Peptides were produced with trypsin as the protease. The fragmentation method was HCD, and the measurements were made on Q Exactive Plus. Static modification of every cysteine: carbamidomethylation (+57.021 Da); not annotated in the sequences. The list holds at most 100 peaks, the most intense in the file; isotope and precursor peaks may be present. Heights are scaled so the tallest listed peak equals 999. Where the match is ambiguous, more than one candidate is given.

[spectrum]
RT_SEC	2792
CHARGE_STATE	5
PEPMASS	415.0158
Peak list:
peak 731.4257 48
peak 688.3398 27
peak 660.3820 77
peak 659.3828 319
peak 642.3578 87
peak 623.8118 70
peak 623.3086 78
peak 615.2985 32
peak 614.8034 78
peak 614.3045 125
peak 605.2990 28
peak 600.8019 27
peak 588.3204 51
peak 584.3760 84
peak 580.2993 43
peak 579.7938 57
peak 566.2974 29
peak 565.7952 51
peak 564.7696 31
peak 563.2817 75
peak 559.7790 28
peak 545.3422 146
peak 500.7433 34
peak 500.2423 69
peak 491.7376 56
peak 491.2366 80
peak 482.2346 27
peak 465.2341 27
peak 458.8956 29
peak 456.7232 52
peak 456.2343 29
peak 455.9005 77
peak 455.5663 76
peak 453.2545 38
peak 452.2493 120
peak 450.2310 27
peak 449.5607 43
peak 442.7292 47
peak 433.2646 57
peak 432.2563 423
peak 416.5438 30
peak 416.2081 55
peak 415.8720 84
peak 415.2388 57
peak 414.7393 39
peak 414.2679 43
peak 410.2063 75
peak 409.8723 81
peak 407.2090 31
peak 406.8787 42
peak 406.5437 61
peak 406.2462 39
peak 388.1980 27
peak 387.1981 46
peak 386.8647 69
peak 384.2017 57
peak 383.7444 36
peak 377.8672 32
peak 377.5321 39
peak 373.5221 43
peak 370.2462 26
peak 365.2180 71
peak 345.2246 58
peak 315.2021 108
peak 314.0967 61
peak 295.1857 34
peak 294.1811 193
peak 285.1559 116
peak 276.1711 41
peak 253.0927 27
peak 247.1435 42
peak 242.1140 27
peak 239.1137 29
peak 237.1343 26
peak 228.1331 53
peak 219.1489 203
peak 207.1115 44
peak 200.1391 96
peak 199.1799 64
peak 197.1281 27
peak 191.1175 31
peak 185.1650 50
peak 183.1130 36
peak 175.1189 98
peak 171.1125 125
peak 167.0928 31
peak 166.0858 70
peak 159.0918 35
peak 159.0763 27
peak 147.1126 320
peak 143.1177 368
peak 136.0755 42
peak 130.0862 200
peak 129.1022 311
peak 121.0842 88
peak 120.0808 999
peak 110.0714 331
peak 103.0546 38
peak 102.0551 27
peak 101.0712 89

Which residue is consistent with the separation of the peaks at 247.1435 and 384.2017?
For a gap of 137.0582, the match is histidine (H), with residue mass 137.0589.

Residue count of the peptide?
Peptide length = 19 residues.

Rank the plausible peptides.
FVHTSVHGVGHSFVQSAFK, very high, 99%

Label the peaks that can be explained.
mz,ion
120.0808,F immonium
110.0714,H immonium
147.1126,y(1)+
129.1022,y(1)-H2O+
219.1489,a(2)+
130.0862,y(1)-NH3+
294.1811,y(2)+
614.3045,b(12)-H2O++
452.2493,y(4)+
101.0712,Q immonium
121.0842,F immonium isotope
614.8034,b(12)-H2O++ isotope
623.3086,b(12)++
365.2180,y(3)+
623.8118,b(12)++ isotope
386.8647,b(11)+++
579.7938,b(11)++
384.2017,b(3)+
387.1981,b(11)+++ isotope
580.2993,b(11)++ isotope
247.1435,b(2)+
276.1711,y(2)-H2O+
453.2545,y(4)+ isotope
183.1130,y(3)++
295.1857,y(2)+ isotope

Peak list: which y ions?
y1, y2, y3 and y4.